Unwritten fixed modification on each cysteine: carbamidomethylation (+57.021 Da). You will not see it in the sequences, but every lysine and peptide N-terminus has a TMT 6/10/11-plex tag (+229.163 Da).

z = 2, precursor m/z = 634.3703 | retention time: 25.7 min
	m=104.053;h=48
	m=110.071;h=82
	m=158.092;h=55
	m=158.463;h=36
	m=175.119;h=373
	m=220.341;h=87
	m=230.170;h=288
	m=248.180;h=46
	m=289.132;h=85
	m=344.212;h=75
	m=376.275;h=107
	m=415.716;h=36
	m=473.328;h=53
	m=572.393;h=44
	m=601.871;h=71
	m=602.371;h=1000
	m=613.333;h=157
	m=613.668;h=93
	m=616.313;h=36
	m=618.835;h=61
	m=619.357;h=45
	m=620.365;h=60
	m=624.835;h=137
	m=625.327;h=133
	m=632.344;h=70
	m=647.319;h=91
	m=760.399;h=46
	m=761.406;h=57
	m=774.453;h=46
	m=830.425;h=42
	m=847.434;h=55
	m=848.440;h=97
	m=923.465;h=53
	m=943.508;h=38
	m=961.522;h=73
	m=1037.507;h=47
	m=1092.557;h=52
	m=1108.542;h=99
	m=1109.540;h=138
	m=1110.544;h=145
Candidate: SLSDM[+15.9949]IK
Confidence: probable
Elemental formula: C49[13C]8H100N10[15N]2O17S; Calculated mass: 1266.7259 Da; Share of listed intensity explained: 38%; Cleavages seen: 2 of 6; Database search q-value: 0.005; Protein: DNA-directed RNA polymerase subunit beta' (rpoC, A0A6P1ZI03); Residues: 332-338
Fragment annotation:
y1	376.275
b4	632.344
y3-64	572.393
y3-17	619.357
y5-64	774.453
prec-64(2+)	602.371
imm M	104.053
whole tag	230.170

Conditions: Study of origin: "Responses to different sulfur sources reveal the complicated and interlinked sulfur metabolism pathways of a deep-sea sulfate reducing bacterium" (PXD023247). Organism: Oceanidesulfovibrio marinus. Sample details: run type: fraction series; strain: CS1; material: cells. Peptides were generated by digestion with trypsin. Which instrument and fragmentation? Q Exactive Plus and HCD.